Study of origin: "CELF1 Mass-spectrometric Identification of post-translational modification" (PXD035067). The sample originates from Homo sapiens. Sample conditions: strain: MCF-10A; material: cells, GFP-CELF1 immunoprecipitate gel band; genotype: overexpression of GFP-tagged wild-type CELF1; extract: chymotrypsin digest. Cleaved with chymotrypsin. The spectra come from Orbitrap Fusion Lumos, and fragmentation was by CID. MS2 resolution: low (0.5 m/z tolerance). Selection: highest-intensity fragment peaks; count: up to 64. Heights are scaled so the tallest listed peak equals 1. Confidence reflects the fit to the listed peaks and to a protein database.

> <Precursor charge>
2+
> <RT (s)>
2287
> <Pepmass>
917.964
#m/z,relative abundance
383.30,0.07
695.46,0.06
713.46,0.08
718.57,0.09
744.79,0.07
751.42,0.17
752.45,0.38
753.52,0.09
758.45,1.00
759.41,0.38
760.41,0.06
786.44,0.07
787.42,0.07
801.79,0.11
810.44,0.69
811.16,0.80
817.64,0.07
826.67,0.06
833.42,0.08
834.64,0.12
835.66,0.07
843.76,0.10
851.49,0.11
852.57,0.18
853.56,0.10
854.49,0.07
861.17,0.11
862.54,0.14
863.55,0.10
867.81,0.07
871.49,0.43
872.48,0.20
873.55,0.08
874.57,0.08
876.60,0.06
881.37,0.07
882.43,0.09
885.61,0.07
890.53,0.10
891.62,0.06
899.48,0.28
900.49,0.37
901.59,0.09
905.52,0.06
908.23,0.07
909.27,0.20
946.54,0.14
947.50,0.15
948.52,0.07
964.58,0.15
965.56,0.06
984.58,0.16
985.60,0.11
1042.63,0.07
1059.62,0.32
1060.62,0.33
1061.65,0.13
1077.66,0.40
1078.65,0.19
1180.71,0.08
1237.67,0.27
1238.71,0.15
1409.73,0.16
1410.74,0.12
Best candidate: NTPIGDGPVLLPDNHYL
Confidence in the match: 0.99
Competing matches: none
PTMs: none | Calculated mass: 1833.9261 Da | Matched intensity: 61% | Backbone bonds with an ion: 9 of 16 | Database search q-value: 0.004 | Protein match: Green fluorescent protein (GFP, P42212) | Protein's organism: Aequorea victoria | Precursor neutral mass: 1833.913 Da | Order not fixed by the main ion series: P3-I4, G5-D6, P12-L17
Fragment matches:
758.45 y6
810.44 y15 2+
871.49 y7
1077.66 b11
759.41 y6 iso1
752.45 b8
1060.62 b11-NH3
1059.62 b11-H2O
1237.67 y11
909.27 precursor-H2O 2+
872.48 y7 iso1
1078.65 b11 iso1
984.58 y8
1409.73 y13
1238.71 y11 iso1
947.50 b10-NH3
964.58 b10
946.54 b10-H2O
1061.65 b11-NH3 iso1
1410.74 y13 iso1
851.49 b9
985.60 y8 iso1
861.17 y16 2+
753.52 b8 iso1
833.42 b9-H2O
1180.71 y10
948.52 b10-NH3 iso1
965.56 b10 iso1